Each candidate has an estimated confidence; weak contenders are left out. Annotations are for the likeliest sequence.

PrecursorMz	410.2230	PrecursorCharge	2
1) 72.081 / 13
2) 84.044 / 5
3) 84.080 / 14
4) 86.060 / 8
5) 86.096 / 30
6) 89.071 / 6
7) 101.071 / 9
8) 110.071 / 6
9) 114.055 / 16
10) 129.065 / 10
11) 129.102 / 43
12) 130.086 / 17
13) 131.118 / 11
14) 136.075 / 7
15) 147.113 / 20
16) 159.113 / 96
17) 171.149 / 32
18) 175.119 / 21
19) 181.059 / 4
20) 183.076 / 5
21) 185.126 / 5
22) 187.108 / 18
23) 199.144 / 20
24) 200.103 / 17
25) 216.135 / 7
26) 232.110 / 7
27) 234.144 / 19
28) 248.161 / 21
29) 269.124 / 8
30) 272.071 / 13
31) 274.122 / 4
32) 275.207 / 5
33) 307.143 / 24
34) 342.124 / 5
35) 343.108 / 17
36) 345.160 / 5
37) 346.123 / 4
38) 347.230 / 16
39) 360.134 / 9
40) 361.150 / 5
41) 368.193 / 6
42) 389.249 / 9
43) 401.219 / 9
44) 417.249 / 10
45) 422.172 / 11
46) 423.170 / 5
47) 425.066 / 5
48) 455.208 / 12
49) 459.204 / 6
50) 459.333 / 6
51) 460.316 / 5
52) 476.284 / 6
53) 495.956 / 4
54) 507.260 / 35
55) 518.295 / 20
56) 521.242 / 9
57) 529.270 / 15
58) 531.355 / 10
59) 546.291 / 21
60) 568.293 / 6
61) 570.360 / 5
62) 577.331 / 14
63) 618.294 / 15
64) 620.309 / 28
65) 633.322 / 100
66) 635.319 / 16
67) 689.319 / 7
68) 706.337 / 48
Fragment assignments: 84.044 [Imm-Q-17], 84.080 [Imm-K-17], 86.096 [Imm-L/I], 101.071 [a1], 129.102 [y1-18], 130.086 [y1-17], 147.113 [y1], 216.135 [y2-18], 234.144 [y2], 272.071 [b2-17], 342.124 [b3-18], 343.108 [b3-17], 347.230 [y3], 360.134 [b3], 401.219 [parent-18^2], 455.208 [b4-18], 460.316 [y4], 531.355 [y5], 568.293 [b5-18]
Ranked matches:
1. QC[Carbamidomethyl]ALISK | 98%
Modifications: carbamidomethylation on C2
Chemical formula: C34H62N10O11S
Precursor error: -0.7 ppm
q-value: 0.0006
Neutral mass: 818.431 Da
Order not shown by the fragments: Q1-C2

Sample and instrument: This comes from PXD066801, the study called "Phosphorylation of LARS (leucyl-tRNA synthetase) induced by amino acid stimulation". Sample from Homo sapiens. Sample details: strain: HEK293T; material: cells; genotype: overexpression of FLAG-tagged LARS; extract: anti-FLAG affinity purification, in-gel digest of LARS band. Protein digestion was performed with trypsin. Recorded on Orbitrap Eclipse.